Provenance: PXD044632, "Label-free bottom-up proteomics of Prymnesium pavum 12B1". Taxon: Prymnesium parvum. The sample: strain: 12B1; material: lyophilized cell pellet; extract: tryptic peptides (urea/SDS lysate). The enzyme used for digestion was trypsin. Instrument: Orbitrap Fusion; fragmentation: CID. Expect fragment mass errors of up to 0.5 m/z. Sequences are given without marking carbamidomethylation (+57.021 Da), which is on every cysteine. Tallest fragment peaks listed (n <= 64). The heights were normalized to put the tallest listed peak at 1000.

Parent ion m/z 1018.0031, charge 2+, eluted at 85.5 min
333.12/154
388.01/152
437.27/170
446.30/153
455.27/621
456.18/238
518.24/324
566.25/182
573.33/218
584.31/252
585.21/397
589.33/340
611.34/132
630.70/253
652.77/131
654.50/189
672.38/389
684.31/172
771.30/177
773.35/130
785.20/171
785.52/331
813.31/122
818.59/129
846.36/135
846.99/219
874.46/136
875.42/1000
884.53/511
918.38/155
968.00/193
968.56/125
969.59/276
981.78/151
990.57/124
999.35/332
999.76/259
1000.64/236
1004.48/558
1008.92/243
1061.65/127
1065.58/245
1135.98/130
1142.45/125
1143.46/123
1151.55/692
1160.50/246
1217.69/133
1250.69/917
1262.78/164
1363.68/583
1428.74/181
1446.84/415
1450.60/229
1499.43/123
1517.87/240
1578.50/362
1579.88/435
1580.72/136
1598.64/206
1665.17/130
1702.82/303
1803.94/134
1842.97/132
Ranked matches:
#1 IADASDVIVFEGTQAGQTGR: 0.99
Modified residues: none; Calculated mass: 2034.0018 Da; Explained intensity: 49%; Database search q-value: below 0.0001; Protein match: Uncharacterized protein (AB1Y20_017679, A0AB34JL82); Protein's organism: Prymnesium parvum; Residues the ladder does not order: I1-D6, T13-Q14, G16-Q17, G19-R20
Ions assigned:
333.12/154 y3
388.01/152 ?
437.27/170 ?
446.30/153 ?
455.27/621 ?
456.18/238 ?
518.24/324 y5
566.25/182 ?
573.33/218 b6
584.31/252 ?
585.21/397 ?
589.33/340 y6
611.34/132 ?
630.70/253 ?
652.77/131 ?
654.50/189 ?
672.38/389 b7
684.31/172 ?
771.30/177 ?
773.35/130 ?
785.20/171 ?
785.52/331 b8
813.31/122 ?
818.59/129 y8
846.36/135 ?
846.99/219 ?
874.46/136 ?
875.42/1000 y9
884.53/511 b9
918.38/155 ?
968.00/193 ?
968.56/125 ?
969.59/276 ?
981.78/151 ?
990.57/124 ?
999.35/332 ?
999.76/259 ?
1000.64/236 ?
1004.48/558 y10
1008.92/243 prec-H2O++
1061.65/127 ?
1065.58/245 ?
1135.98/130 ?
1142.45/125 ?
1143.46/123 ?
1151.55/692 y11
1160.50/246 b11
1217.69/133 b12
1250.69/917 y12
1262.78/164 ?
1363.68/583 y13
1428.74/181 b14-H2O
1446.84/415 b14
1450.60/229 ?
1499.43/123 ?
1517.87/240 b15
1578.50/362 ?
1579.88/435 ?
1580.72/136 ?
1598.64/206 ?
1665.17/130 ?
1702.82/303 b17
1803.94/134 b18
1842.97/132 b19-H2O